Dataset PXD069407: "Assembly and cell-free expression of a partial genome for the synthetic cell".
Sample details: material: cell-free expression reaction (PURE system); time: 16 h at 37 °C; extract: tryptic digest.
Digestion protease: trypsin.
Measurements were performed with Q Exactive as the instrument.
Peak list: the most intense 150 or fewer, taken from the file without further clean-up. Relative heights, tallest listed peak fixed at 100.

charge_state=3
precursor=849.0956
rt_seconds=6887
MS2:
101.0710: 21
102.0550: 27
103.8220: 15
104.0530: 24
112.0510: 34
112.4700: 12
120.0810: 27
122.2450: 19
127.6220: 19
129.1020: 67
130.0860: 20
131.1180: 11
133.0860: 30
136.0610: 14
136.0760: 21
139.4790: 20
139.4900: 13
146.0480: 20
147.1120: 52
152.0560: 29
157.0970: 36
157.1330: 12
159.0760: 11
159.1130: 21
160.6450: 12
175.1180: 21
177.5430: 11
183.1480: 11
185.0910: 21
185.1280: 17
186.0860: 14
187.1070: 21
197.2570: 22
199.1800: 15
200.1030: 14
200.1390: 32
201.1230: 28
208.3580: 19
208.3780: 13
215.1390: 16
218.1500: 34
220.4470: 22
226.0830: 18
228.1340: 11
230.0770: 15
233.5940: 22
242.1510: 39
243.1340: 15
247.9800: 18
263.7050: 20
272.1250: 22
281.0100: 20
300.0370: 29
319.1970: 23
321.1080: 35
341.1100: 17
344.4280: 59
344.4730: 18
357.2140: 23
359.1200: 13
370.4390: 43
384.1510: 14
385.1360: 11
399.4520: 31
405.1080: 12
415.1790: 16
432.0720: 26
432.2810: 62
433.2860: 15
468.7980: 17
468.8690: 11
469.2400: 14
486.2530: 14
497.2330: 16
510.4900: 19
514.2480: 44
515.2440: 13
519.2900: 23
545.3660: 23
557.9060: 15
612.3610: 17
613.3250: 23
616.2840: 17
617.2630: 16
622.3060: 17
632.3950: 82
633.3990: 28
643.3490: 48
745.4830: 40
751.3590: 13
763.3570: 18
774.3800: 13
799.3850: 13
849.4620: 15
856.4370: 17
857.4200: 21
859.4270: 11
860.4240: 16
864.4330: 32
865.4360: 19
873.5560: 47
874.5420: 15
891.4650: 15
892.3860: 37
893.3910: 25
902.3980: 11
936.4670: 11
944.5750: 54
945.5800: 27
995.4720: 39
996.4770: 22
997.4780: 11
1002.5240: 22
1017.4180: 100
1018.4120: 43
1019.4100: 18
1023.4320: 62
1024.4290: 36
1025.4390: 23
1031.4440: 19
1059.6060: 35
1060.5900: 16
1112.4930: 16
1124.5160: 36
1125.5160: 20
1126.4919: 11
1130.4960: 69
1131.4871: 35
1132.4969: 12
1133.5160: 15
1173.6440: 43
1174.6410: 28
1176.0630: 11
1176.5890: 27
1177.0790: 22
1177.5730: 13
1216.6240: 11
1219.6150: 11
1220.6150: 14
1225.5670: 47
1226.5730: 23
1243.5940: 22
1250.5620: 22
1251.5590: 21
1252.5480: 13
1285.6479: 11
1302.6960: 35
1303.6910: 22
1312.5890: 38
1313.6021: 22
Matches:
1) VN[Deamidated]GELVDACDLIENDAQLSIITAK	95%
Modified residues: deamidation on N2
Chemical formula: C108H181N27O41S
Theoretical neutral mass: 2544.2629 Da
Precursor error: +0.8 ppm
Backbone bonds with an ion: 19 of 23
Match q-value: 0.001
Protein: Threonine--tRNA ligase (thrS, Q8XE27)
Measured neutral mass: 2544.265 Da
Stretches of unproven order: V1-G3, E4-L5, D7-A8
Peak identities:
b10: 1017.42
y6: 632.40
b11: 1130.50
y1-H2O: 129.10
y4: 432.28
y9: 944.58
y1: 147.11
y8: 873.56
b12-H2O: 1225.57
b5: 514.25
y11: 1173.64
y7: 745.48
y10: 1059.61
y12: 1302.70
y2: 218.15
y2-H2O: 200.14
y2-NH3: 201.12
y11 iso1: 1174.64
y6 iso1: 633.40
y9 iso1: 945.58
E immonium: 102.06
y5: 545.37
y3: 319.20
b6: 613.33
b12-H2O iso1: 1226.57
b12: 1243.59
y12 iso1: 1303.69
b3: 272.13
Q immonium: 101.07
a2: 187.11
y1-NH3: 130.09
int(END-H2O): 341.11
b11-H2O: 1112.49
int(N[Deamidated]GEL): 415.18
b5-NH3: 497.23
y4 iso1: 433.29
a5: 486.25
int(END): 359.12
b8: 799.39
int(DACD): 405.11
b9: 902.40
y12-NH3: 1285.65